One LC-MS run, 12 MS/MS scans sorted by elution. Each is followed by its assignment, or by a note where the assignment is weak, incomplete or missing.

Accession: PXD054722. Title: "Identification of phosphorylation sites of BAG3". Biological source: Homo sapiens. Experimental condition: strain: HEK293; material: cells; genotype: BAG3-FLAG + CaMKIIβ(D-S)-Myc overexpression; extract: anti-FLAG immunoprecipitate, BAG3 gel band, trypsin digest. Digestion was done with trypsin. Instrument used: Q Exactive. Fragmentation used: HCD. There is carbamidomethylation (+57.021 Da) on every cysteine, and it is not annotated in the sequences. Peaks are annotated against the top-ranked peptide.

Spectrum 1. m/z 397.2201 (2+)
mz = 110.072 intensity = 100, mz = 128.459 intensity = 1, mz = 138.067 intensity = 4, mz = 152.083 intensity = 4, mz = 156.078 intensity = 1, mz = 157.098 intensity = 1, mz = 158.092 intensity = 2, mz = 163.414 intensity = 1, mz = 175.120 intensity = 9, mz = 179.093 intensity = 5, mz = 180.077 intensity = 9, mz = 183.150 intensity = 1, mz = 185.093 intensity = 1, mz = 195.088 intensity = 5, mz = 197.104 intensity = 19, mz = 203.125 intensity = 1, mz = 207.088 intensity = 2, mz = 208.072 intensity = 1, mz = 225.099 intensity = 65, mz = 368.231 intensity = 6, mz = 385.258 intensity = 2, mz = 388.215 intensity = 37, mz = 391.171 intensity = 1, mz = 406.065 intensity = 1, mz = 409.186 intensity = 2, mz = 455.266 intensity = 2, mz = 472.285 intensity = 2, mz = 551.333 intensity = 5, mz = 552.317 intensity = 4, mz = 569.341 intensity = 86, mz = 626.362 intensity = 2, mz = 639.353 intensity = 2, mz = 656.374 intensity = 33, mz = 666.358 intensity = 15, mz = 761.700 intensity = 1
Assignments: 175.120 (y1+ +R); 385.258 (y3+ +PI); 472.285 (y4+ +S); 569.341 (y5+ +P); 656.374 (y6+ +S); 225.099 (b2+ +HS); 409.186 (b4+ +PS); 158.092 (y1-NH3+); 368.231 (y3-NH3+); 455.266 (y4-NH3+); 551.333 (y5-H2O+); 552.317 (y5-NH3+); 639.353 (y6-NH3+); 207.088 (b2-H2O+); 391.171 (b4-H2O+); 197.104 (a2+); 388.215 (precursor-H2O++); 157.098 (internal SP-CO); 185.093 (internal SP); 110.072 (H immonium)
Matches:
1) HSPSPIR (confidence 0.99)
Explained intensity: 88% | Precursor neutral mass: 792.426 Da

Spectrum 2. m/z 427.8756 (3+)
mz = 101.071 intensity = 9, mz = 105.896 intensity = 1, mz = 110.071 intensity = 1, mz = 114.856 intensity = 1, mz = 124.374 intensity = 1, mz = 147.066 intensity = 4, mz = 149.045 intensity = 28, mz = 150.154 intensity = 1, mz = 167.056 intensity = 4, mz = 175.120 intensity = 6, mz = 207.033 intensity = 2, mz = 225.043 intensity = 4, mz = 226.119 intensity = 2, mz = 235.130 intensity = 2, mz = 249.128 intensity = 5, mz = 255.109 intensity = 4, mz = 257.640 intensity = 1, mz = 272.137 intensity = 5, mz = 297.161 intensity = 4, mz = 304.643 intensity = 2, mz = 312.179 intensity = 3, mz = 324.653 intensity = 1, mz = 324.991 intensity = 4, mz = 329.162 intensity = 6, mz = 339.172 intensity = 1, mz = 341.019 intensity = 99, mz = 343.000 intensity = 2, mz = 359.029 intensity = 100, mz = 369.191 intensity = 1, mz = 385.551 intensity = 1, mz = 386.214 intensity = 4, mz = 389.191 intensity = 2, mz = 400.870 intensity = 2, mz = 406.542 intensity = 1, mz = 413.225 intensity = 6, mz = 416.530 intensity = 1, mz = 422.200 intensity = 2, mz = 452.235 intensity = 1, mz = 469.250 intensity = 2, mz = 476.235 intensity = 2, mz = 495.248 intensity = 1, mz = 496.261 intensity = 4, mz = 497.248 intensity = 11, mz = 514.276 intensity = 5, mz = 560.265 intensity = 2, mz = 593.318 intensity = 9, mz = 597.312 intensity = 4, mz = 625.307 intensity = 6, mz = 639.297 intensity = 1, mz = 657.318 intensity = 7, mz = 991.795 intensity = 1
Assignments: 175.120 (y1+ +R); 312.179 (y2+ +H); 413.225 (y3+ +T); 560.265 (y4+ +M(+15.99)); 657.318 (y5+ +P); 329.162 (y5++); 272.137 (b2+ +DR); 369.191 (b3+ +P); 497.248 (b4+ +Q); 249.128 (b4++); 625.307 (b5+ +Q); 496.261 (y4-CH4SO+); 593.318 (y5-CH4SO+); 297.161 (y5-CH4SO++); 255.109 (b2-NH3+); 304.643 (b5-NH3++); 597.312 (a5+); 406.542 (precursor-CH4SO+++); 422.200 (precursor-NH3+++); 101.071 (Q immonium); 110.071 (H immonium)
Matches:
1) DRPQQPM(+15.99)THR (confidence 0.99)
Explained intensity: 26% | Protein's organism: Homo sapiens | Precursor neutral mass: 1280.605 Da

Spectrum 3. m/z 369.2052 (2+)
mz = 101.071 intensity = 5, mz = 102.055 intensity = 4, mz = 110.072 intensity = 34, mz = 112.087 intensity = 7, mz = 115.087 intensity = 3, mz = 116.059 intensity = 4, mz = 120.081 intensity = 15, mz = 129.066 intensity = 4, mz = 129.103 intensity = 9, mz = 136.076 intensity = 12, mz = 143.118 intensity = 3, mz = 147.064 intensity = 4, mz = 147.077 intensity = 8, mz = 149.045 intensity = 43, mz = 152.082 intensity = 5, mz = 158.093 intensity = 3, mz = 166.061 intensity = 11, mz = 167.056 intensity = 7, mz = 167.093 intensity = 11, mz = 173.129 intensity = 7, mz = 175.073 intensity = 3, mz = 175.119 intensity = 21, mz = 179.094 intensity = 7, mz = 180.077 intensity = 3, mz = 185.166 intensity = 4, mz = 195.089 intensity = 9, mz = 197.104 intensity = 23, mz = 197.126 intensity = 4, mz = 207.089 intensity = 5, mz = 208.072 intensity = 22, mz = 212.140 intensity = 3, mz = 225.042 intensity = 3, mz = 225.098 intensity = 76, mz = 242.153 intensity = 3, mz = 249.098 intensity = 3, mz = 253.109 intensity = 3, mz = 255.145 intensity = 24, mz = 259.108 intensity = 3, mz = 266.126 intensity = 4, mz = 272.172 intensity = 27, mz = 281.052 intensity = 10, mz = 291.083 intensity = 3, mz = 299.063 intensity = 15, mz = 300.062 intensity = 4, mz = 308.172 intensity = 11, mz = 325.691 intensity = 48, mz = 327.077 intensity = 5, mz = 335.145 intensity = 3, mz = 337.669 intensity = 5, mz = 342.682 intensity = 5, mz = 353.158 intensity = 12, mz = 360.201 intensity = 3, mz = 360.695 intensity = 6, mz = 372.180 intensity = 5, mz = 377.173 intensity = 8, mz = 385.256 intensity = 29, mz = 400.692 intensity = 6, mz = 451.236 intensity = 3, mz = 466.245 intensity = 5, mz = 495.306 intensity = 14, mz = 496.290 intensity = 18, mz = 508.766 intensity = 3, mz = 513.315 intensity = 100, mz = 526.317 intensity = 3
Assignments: 175.119 (y1+ +R); 272.172 (y2+ +P); 385.256 (y3+ +I); 513.315 (y5+ +GA); 325.691 (y6++ +H); 225.098 (b2+ +SH); 353.158 (b4+ +GA); 466.245 (b5+ +I); 158.093 (y1-NH3+); 255.145 (y2-NH3+); 496.290 (y5-NH3+); 207.089 (b2-H2O+); 335.145 (b4-H2O+); 197.104 (a2+); 360.201 (precursor-H2O++); 360.695 (precursor-NH3++); 101.071 (internal GA-CO); 129.066 (internal GA); 167.093 (internal HG-CO); 195.089 (internal HG); 266.126 (internal HGA); 110.072 (H immonium); 112.087 (R-NH3 immonium)
Matches:
1) SHGAIPR (confidence 0.98)
Explained intensity: 61% | Protein's organism: Homo sapiens | Precursor neutral mass: 736.396 Da

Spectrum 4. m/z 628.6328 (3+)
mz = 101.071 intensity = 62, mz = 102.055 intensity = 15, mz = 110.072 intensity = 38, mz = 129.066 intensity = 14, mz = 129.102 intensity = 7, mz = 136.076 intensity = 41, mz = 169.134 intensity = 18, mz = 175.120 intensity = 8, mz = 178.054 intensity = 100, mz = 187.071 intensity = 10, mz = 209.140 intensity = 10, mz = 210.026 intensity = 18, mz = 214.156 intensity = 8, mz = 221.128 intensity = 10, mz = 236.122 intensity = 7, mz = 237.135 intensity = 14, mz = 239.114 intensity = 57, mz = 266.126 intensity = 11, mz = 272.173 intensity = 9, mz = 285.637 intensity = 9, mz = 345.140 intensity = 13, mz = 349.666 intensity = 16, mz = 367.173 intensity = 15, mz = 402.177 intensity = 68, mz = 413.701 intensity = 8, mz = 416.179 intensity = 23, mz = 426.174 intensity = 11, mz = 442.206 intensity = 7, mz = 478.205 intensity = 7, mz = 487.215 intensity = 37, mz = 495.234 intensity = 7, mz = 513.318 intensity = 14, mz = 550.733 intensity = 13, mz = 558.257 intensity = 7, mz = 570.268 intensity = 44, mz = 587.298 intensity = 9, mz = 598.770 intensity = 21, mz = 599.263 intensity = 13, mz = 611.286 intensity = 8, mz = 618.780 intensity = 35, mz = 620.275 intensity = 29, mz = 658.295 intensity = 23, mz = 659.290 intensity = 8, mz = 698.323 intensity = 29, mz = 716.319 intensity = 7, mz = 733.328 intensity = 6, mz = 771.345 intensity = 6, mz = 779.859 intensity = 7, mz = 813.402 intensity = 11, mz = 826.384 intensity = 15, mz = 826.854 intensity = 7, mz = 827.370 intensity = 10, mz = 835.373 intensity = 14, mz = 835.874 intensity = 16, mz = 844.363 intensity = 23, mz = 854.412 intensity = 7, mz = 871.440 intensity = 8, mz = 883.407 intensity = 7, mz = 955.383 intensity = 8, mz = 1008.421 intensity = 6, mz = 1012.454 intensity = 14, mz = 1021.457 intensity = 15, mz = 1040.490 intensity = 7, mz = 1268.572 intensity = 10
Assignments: 239.114 (b2+ +TH); 402.177 (b3+ +Y); 570.268 (b5+ +PA); 285.637 (b5++); 698.323 (b6+ +Q); 349.666 (b6++); 826.384 (b7+ +Q); 413.701 (b7++); 883.407 (b8+ +G); 442.206 (b8++); 1012.454 (b9+ +E); 771.345 (b13++); 835.373 (b14++ +Q); 854.412 (y7-H2O+); 1040.490 (y9-H2O+); 826.854 (b14-NH3++); 367.173 (internal QTH); 495.234 (internal QTHQ); 101.071 (Q immonium); 102.055 (E immonium); 110.072 (H immonium); 136.076 (Y immonium); 835.874 (b14++ isotope)
Matches:
1) THYPAQQGEYQTHQPV (confidence 0.90)
Explained intensity: 45% | Protein's organism: Homo sapiens | Precursor neutral mass: 1882.877 Da

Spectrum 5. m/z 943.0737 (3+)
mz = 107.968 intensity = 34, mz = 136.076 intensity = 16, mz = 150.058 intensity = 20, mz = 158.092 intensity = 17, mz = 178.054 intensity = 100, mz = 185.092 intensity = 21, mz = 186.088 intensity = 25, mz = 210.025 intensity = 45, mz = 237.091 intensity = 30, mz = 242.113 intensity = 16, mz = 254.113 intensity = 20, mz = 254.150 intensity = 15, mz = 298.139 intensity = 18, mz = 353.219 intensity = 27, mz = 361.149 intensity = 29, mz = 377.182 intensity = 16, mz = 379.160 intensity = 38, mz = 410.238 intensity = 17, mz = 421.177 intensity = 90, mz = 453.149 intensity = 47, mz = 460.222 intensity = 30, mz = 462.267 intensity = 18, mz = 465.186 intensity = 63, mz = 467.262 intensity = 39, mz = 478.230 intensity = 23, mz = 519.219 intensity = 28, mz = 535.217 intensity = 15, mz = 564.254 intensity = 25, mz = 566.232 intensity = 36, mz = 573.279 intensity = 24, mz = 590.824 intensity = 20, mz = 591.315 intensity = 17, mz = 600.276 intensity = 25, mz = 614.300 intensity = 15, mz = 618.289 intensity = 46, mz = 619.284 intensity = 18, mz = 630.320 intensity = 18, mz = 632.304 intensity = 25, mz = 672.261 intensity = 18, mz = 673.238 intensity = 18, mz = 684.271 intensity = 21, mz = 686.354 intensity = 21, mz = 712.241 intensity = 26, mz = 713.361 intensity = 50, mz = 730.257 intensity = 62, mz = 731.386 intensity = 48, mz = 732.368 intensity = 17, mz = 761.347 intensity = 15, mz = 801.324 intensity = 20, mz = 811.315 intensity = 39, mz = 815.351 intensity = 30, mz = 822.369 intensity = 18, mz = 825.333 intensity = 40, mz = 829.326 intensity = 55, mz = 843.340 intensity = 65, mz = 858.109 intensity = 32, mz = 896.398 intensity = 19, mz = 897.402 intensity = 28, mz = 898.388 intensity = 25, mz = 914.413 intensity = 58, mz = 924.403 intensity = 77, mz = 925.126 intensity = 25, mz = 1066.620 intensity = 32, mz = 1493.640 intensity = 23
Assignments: 150.058 (y1+ +M); 237.091 (y2+ +S); 421.177 (y4+ +PS); 535.217 (y5+ +N); 186.088 (b2+ +NA); 672.261 (b7+); 1493.640 (b14+); 158.092 (a2+)
Matches:
1) NAGNAEDPHTETQQPEATAAATSNPSSM (confidence 0.90)
Explained intensity: 12% | Protein's organism: Homo sapiens | Precursor neutral mass: 2826.199 Da

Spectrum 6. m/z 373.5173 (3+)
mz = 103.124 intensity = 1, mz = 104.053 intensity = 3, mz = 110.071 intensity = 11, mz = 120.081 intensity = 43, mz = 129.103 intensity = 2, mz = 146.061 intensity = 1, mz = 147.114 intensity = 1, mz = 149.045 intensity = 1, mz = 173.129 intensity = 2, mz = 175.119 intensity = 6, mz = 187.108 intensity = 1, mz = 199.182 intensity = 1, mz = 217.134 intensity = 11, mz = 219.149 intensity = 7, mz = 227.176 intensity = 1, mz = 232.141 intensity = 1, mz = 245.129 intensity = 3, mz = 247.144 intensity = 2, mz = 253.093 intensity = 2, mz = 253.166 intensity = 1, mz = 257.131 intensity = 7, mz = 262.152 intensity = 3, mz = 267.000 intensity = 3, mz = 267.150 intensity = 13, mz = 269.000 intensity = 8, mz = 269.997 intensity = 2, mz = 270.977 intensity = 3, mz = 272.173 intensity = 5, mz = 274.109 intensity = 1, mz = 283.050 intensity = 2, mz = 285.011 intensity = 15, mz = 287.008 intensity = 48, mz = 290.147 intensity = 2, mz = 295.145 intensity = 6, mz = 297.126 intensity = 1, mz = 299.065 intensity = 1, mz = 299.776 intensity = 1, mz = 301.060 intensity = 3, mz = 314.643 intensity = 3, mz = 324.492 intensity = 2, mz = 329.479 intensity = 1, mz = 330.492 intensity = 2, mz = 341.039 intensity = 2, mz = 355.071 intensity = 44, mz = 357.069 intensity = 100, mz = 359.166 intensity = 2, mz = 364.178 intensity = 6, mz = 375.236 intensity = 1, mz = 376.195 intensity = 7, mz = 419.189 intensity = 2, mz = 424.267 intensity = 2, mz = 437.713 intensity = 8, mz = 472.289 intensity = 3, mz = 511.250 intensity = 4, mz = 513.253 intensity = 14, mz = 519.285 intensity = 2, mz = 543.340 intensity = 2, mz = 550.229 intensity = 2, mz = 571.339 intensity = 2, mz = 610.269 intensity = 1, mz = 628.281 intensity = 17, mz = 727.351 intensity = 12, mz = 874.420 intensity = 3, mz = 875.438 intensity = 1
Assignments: 175.119 (y1+ +R); 262.152 (y2+ +S); 376.195 (y3+ +N); 513.253 (y4+ +H); 257.131 (y4++); 628.281 (y5+ +D); 314.643 (y5++); 727.351 (y6+ +V); 364.178 (y6++); 874.420 (y7+ +F); 437.713 (y7++); 511.250 (y8++ +F); 245.129 (b2+ +PF); 359.166 (y3-NH3+); 610.269 (y5-H2O+); 217.134 (a2+); 110.071 (H immonium); 120.081 (F immonium)
Matches:
1) PFFVDHNSR (confidence 0.99)
Explained intensity: 34% | Protein's organism: Homo sapiens | Precursor neutral mass: 1117.530 Da

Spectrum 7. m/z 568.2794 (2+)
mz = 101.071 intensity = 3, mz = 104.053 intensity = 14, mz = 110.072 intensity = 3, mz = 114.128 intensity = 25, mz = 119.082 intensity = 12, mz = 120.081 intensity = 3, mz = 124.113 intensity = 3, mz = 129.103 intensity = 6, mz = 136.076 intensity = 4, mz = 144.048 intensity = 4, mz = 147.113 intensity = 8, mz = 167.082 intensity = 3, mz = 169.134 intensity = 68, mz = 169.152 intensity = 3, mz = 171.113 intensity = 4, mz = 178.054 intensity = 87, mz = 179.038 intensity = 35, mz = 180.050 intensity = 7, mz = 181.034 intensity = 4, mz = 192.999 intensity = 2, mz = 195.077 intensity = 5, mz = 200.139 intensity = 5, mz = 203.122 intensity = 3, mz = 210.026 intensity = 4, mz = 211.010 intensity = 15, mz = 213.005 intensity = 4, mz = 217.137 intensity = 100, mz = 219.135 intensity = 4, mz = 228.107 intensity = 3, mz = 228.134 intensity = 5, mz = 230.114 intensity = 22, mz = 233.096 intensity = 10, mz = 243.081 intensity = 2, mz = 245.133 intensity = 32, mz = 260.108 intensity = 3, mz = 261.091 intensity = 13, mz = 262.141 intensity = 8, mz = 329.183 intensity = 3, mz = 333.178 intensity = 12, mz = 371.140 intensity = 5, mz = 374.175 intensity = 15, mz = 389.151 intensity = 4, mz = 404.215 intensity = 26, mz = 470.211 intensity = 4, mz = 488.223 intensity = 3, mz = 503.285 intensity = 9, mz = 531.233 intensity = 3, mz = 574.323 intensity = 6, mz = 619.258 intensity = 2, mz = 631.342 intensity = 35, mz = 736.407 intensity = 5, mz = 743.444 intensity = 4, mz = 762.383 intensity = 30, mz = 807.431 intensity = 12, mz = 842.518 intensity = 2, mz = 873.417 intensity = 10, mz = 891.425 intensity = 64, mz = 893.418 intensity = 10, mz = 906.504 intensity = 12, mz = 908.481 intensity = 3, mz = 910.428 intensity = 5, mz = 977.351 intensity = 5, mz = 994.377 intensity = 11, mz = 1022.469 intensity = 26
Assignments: 147.113 (y1+ +K); 262.141 (y2+ +D); 333.178 (y3+ +A); 404.215 (y4+ +A); 503.285 (y5+ +V); 574.323 (y6+ +A); 631.342 (y7+ +G); 762.383 (y8+ +M); 891.425 (y9+ +E); 1022.469 (y10+ +M); 245.133 (b2+ +IM); 374.175 (b3+ +E); 129.103 (y1-H2O+); 873.417 (y9-H2O+); 217.137 (a2+); 171.113 (internal AV); 228.134 (internal GAV); 233.096 (internal ME-CO); 243.081 (internal ME-H2O); 260.108 (internal MGA); 261.091 (internal ME); 389.151 (internal EMGA); 104.053 (M immonium)
Matches:
1) IMEMGAVAADK (confidence 0.99)
Explained intensity: 51% | Protein's organism: Homo sapiens | Precursor neutral mass: 1134.544 Da

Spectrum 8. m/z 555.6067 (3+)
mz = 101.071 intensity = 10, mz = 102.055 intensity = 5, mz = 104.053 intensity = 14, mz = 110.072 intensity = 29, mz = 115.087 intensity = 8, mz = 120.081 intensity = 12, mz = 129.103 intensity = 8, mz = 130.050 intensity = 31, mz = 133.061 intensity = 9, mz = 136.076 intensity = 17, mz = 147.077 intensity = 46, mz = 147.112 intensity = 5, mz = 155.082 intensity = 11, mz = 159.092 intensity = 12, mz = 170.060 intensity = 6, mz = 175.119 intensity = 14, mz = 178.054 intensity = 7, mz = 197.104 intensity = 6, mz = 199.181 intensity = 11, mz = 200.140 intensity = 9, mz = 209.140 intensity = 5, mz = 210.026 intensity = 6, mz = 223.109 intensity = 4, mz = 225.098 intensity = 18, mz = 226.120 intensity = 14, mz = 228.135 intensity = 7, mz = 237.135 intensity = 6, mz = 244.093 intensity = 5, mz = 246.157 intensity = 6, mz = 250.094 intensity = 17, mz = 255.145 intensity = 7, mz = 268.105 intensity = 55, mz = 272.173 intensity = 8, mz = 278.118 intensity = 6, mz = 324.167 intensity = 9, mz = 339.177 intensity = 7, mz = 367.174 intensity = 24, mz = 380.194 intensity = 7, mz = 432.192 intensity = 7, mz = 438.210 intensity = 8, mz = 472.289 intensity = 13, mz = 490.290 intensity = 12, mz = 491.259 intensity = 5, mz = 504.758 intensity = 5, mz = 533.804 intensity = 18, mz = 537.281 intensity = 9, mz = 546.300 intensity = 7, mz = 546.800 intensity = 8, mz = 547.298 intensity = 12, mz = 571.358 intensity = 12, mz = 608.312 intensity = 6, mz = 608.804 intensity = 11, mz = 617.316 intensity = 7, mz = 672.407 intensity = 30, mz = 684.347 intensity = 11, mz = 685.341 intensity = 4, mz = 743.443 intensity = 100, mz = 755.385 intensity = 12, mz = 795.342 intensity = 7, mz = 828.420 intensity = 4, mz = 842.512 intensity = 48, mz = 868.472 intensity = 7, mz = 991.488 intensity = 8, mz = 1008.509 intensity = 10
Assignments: 147.077 (y1+ +Q); 278.118 (y2+ +M); 432.192 (y4+ +PG); 228.135 (b2+ +QV); 1008.509 (b8+); 504.758 (b8++); 617.316 (b10++ +PQ); 130.050 (y1-NH3+); 828.420 (b7-NH3+); 991.488 (b8-NH3+); 608.312 (b10-H2O++); 608.804 (b10-NH3++); 685.341 (b12-H2O++); 101.071 (a1+); 200.140 (a2+); 380.194 (internal PQPG); 104.053 (M immonium); 110.072 (H immonium); 120.081 (F immonium); 136.076 (Y immonium)
Matches:
1) QVHPFHVYPQPGMQ (confidence 0.65)
Precursor neutral mass: 1663.798 Da

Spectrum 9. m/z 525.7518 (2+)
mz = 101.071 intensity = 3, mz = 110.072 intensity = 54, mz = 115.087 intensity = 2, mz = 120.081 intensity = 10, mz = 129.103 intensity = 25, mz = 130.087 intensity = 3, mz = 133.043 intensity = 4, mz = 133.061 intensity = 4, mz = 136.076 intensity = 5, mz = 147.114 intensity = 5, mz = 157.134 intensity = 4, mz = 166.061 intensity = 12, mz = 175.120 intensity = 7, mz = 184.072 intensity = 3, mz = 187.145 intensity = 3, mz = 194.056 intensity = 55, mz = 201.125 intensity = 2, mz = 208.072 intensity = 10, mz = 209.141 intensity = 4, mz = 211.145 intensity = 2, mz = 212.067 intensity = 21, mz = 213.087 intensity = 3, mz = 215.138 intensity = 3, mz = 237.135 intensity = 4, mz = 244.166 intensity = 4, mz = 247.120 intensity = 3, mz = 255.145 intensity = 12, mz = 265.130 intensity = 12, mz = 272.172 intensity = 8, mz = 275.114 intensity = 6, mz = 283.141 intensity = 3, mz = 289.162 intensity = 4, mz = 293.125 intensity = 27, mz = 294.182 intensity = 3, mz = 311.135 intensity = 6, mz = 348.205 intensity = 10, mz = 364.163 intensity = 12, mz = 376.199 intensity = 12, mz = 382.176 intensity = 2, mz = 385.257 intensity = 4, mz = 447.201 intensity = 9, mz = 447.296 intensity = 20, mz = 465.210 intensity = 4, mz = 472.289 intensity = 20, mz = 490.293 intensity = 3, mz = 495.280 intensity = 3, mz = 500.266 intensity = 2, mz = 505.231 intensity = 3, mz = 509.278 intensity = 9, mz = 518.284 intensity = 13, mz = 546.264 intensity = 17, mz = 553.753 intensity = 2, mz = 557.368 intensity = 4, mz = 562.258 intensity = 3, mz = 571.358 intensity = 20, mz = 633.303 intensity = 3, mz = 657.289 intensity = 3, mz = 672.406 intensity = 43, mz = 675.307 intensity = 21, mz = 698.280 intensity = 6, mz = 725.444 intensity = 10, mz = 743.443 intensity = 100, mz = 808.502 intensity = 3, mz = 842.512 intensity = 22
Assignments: 133.061 (y1+ +N); 289.162 (y2+ +R); 546.264 (y4+ +QE); 633.303 (b6+); 101.071 (Q immonium); 120.081 (F immonium)
Matches:
1) NFGVSQERN (confidence 0.35)
Precursor neutral mass: 1049.489 Da

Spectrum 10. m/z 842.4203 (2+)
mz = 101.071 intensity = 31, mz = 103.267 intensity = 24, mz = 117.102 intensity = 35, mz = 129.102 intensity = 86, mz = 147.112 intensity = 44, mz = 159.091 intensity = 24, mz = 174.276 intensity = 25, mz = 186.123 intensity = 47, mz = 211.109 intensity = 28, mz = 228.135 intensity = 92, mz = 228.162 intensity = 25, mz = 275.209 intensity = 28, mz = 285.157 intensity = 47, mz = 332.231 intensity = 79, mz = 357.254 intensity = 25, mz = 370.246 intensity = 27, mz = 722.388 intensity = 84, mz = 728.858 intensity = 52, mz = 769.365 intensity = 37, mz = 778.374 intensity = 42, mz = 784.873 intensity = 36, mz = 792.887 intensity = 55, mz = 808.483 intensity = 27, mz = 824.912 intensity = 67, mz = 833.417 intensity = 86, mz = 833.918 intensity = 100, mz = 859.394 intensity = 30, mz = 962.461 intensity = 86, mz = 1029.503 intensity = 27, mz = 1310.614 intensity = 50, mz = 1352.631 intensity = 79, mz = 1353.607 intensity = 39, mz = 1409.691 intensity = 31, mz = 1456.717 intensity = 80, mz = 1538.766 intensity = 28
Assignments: 147.112 (y1+ +K); 275.209 (y2+ +K); 332.231 (y3+ +G); 722.388 (y6+ +NFE); 859.394 (y7+ +D(+21.98)); 1029.503 (y9+ +AV); 1456.717 (y13+); 728.858 (y13++); 792.887 (y14++ +Q); 228.135 (b2+ +VQ); 285.157 (b3+ +G); 962.461 (b9+); 769.365 (b14++); 129.102 (y1-H2O+); 211.109 (b2-NH3+); 833.417 (precursor-H2O++); 833.918 (precursor-NH3++); 186.123 (internal GK); 101.071 (Q immonium)
Matches:
1) VQGLEQAVDNFEGKK with a sodium ion in place of a proton (+21.982 Da); the site is not settled (confidence 0.90)
Protein's organism: Homo sapiens | Precursor neutral mass: 1682.826 Da

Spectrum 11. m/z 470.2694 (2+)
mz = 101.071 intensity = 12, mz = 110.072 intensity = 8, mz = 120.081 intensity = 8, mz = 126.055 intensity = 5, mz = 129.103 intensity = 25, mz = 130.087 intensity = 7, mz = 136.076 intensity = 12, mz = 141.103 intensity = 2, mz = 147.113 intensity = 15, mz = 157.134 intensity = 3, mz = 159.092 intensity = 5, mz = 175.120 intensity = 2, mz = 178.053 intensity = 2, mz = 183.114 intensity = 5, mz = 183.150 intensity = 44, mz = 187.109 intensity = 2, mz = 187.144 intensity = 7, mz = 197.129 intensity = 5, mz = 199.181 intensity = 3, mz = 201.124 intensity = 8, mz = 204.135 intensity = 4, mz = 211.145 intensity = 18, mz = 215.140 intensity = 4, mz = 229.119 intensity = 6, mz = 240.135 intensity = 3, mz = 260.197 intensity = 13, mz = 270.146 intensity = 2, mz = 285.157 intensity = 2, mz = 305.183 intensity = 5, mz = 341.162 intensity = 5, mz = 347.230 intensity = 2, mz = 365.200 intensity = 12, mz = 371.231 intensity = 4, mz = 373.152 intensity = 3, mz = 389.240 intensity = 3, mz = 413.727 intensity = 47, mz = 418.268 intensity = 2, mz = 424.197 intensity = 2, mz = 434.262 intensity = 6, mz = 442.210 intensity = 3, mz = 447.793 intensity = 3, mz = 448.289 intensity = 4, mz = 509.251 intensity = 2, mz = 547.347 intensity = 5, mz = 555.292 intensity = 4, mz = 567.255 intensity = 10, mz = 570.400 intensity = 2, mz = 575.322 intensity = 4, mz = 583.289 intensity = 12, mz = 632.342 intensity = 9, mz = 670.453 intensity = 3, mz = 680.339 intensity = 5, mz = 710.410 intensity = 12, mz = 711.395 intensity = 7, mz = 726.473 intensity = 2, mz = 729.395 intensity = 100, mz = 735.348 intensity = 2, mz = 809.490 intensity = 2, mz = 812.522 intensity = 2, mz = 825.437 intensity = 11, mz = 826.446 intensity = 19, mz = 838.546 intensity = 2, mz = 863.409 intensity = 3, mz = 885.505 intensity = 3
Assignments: 147.113 (y1+ +K); 260.197 (y2+ +I); 389.240 (y3+ +E); 575.322 (y4+ +W); 632.342 (y5+ +G); 729.395 (y6+ +P); 365.200 (y6++); 826.446 (y7+ +P); 413.727 (y7++); 211.145 (b2+ +LP); 680.339 (b6+); 129.103 (y1-H2O+); 130.087 (y1-NH3+); 371.231 (y3-H2O+); 183.150 (a2+); 341.162 (internal PGW); 373.152 (internal GWE); 567.255 (internal PPGWE); 583.289 (internal PGWEI); 159.092 (W immonium)
Matches:
1) LPPGWEIK (confidence 0.99)
Explained intensity: 65% | Protein's organism: Homo sapiens | Precursor neutral mass: 938.524 Da

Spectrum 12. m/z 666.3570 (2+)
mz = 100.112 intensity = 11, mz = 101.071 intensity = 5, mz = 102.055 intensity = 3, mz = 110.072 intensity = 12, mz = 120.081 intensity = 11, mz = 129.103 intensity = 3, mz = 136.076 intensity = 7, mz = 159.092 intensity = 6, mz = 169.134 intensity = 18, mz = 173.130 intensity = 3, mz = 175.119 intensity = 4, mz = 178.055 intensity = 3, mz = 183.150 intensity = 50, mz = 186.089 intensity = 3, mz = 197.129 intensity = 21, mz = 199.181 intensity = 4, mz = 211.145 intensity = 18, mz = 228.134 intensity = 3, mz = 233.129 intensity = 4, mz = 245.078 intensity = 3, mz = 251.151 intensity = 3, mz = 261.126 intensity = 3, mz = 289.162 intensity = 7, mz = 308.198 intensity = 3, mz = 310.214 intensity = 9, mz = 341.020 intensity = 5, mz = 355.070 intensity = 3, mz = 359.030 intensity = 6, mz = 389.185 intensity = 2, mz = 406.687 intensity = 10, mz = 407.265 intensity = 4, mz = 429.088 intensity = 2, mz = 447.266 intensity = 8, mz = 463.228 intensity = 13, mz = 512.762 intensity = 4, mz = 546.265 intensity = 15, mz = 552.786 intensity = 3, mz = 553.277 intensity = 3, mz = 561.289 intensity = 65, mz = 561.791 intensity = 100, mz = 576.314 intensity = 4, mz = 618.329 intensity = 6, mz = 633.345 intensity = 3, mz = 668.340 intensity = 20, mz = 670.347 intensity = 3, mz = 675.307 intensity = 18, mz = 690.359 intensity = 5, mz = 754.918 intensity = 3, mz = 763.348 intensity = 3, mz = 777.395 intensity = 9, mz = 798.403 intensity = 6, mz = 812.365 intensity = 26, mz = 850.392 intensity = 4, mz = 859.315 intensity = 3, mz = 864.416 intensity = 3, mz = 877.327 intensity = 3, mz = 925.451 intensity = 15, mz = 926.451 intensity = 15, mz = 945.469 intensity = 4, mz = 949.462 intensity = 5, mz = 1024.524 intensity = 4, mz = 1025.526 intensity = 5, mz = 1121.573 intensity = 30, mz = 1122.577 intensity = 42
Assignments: 175.119 (y1+ +R); 289.162 (y2+ +N); 546.265 (y5+ +GAE); 675.307 (y6+ +E); 812.365 (y7+ +H); 406.687 (y7++); 925.451 (y8+ +L); 463.228 (y8++); 1024.524 (y9+ +V); 512.762 (y9++); 1121.573 (y10+ +P); 561.289 (y10++); 211.145 (b2+ +PI); 308.198 (b3+ +P); 407.265 (b4+ +V); 183.150 (a2+); 169.134 (internal PV-CO); 197.129 (internal PV); 251.151 (internal LH); 310.214 (internal IPV); 576.314 (internal PVLHE); 102.055 (E immonium); 110.072 (H immonium); 926.451 (y8+ isotope); 1122.577 (y10+ isotope)
Matches:
1) PIPVLHEGAENR (confidence 0.99)
Explained intensity: 59% | Protein's organism: Homo sapiens | Precursor neutral mass: 1330.699 Da